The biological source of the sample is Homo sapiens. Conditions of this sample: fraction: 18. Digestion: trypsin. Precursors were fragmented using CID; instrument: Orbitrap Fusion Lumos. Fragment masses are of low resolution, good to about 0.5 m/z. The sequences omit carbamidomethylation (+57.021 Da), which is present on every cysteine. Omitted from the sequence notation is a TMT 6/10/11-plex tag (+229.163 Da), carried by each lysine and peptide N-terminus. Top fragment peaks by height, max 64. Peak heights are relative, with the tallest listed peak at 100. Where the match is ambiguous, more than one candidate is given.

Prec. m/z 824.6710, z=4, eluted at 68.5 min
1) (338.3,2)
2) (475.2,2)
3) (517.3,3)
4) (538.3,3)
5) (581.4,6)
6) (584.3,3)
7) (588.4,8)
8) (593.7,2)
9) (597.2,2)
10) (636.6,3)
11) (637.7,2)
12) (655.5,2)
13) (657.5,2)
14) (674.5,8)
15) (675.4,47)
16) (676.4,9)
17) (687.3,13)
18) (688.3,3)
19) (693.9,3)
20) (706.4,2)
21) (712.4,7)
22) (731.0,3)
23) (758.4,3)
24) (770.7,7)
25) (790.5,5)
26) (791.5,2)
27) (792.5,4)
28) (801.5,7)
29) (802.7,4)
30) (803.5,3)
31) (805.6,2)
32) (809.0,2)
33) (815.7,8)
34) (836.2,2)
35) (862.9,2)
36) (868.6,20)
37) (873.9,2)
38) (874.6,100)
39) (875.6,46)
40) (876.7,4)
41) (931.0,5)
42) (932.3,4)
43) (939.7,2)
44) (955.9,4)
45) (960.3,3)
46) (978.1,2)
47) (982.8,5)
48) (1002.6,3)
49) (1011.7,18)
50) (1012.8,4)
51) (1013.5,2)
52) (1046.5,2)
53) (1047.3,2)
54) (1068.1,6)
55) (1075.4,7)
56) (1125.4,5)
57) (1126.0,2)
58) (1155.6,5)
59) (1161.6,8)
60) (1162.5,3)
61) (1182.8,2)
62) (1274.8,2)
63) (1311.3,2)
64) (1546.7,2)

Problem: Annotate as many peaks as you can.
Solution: 675.4 y4, 338.3 y4(2+), 790.5 y5, 693.9 y10(2+), 758.4 y11(2+), 1011.7 y16(2+), 1068.1 y17(2+), 517.3 b3, 588.4 b4, 687.3 b5, 801.5 b6, 1046.5 b8, 1161.6 b9, 1546.7 b13, 1155.6 b19(2+), 874.6 b22(3+), 868.6 b22-18(3+), 676.4 y4 iso1, 688.3 b5 iso1, 791.5 y5 iso1, 1162.5 b9 iso1

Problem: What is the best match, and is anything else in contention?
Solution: STVAVNMNDLGSQPHEDREPVDPTTK (99%)

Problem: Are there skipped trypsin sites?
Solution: 1 missed: after R18.